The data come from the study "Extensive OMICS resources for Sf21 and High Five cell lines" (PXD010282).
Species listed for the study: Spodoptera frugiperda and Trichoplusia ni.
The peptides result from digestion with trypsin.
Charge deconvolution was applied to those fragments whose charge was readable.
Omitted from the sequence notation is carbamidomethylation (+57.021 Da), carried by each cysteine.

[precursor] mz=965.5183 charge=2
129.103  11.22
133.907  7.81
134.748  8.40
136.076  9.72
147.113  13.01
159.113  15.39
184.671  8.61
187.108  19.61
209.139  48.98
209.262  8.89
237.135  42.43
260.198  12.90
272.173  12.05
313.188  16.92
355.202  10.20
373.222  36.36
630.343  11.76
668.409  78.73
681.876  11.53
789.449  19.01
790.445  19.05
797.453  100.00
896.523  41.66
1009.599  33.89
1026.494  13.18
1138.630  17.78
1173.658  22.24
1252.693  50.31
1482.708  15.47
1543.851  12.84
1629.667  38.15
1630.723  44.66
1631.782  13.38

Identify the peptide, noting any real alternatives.
SVISYQNELVEPVVTPR
Est. probability: 99%

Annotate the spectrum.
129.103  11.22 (none)
133.907  7.81 (none)
134.748  8.40 (none)
136.076  9.72 (imm. Y)
147.113  13.01 (none)
159.113  15.39 (a2)
184.671  8.61 (none)
187.108  19.61 (b2)
209.139  48.98 (none)
209.262  8.89 (none)
237.135  42.43 (none)
260.198  12.90 (none)
272.173  12.05 (y2)
313.188  16.92 (none)
355.202  10.20 (none)
373.222  36.36 (y3)
630.343  11.76 (none)
668.409  78.73 (y6)
681.876  11.53 (y12-H2O^2)
789.449  19.01 (none)
790.445  19.05 (none)
797.453  100.00 (y7)
896.523  41.66 (y8)
1009.599  33.89 (y9)
1026.494  13.18 (none)
1138.630  17.78 (none)
1173.658  22.24 (none)
1252.693  50.31 (y11)
1482.708  15.47 (none)
1543.851  12.84 (none)
1629.667  38.15 (none)
1630.723  44.66 (none)
1631.782  13.38 (none)

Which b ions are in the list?
b2.

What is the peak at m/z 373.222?
m/z 373.222 represents y3, namely the last 3 residues (TPR), charge 1+.

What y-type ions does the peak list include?
y2, y3, y6, y7, y8, y9 and y11.